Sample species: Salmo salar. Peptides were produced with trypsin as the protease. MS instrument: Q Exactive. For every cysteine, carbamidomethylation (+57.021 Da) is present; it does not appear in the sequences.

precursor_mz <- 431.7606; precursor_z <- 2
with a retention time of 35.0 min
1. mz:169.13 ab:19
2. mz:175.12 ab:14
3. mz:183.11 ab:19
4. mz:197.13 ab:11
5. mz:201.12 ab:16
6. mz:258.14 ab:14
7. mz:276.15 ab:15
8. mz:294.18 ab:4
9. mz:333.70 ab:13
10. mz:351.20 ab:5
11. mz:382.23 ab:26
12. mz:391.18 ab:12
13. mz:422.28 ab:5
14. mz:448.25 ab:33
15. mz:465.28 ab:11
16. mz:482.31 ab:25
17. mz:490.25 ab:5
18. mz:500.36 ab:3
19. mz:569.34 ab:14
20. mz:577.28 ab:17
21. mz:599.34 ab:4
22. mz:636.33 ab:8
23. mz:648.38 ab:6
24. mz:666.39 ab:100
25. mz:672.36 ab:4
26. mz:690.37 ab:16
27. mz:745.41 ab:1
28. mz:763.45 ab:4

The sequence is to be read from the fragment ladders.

Neutral precursor mass: 861.507 Da, from m/z 431.7606 at charge 2+.

The y series is read from the C-terminus and starts from water plus a proton (19.018):
y1 175.12: +156.10 = R
y ion 482.31: +307.19 = an unassigned stretch
y ion 569.34: +87.03 = S
y ion 666.39: +97.05 = P
y ion 763.45: +97.06 = P
From the final y ion to the full peptide (MH+): 99.06 = V

b series, read from the N-terminus, beginning at a proton (1.007):
b2 197.13: +196.12 = a gap (could be P + V, in either order)
b3 294.18: +97.05 = P

Combined: VPPS<307.19>R. These steps give only the mass of each gap.

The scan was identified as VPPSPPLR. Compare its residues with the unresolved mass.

PPL accounts for the 307.19 gap (calc. 307.190).
Whole peptide: calculated 861.507 Da, measured 861.507.

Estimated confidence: 99%
Marked peaks:
  666.39 y6+
  382.23 y7++
  482.31 y4+
  169.13 a2+
  569.34 y5+
  175.12 y1+
  333.70 y6++
  465.28 y4-NH3+
  197.13 b2+
  648.38 y6-H2O+
  763.45 y7+
  294.18 b3+
Probable second peptide in the scan: AVLSVDEK (2+), giving y2+ 276.15, y3+ 391.18, y4+ 490.25, y5+ 577.28, y6+ 690.37